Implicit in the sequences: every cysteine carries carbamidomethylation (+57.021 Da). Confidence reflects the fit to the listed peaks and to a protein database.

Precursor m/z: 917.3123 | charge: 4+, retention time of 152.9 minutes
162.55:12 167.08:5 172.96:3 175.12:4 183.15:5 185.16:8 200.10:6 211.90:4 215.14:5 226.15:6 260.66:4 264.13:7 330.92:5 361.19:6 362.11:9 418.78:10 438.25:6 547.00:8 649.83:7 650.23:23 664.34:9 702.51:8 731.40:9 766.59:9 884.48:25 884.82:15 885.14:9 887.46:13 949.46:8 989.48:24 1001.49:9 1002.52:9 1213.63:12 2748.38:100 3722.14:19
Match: unknown

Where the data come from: organism=Carassius carassius. Sample details: material: brain; extract: phosphopeptides (TiO2 enrichment). enzyme=trypsin. Spectra from Q Exactive.